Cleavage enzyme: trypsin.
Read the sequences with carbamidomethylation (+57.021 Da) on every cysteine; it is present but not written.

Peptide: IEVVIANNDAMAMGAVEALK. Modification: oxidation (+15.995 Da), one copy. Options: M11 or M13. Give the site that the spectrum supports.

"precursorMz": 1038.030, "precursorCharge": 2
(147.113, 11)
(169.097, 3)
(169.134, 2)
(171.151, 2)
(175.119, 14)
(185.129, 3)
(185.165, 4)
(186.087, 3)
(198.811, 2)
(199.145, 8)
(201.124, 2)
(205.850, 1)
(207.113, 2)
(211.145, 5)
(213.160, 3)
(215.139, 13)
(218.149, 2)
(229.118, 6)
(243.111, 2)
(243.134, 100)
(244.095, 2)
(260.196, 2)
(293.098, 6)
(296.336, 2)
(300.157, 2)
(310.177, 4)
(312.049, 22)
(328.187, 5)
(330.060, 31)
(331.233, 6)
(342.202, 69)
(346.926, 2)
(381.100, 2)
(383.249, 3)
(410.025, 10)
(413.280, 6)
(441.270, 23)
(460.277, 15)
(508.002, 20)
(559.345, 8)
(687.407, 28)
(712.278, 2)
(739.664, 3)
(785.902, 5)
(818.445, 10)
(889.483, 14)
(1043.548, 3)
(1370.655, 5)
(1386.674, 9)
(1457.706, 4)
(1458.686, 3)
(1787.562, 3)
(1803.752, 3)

Site assignment: M11 (IEVVIANNDAM[Oxidation]AMGAVEALK). M11, not M13, is consistent with y8 at 818.445 and y9 at 889.483.

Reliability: almost certain
Annotated peaks: 147.113 -> y1, 171.151 -> internal VV-CO, 185.129 -> internal IA, 185.165 -> internal VI-CO, 186.087 -> internal AN, 199.145 -> internal VV, 201.124 -> internal EV-CO, 213.160 -> internal VI, 215.139 -> a2, 229.118 -> internal EV, 243.134 -> b2, 260.196 -> y2, 300.157 -> internal AVE, 310.177 -> internal EVV-H2O, 328.187 -> internal EVV, 331.233 -> y3, 342.202 -> b3, 441.270 -> b4, 460.277 -> y4, 559.345 -> y5, 687.407 -> y7, 818.445 -> y8, 889.483 -> y9, 1043.548 -> y11-CH4SO, 1370.655 -> b13-H2O, 1386.674 -> y14-CH4SO, 1457.706 -> y15-CH4SO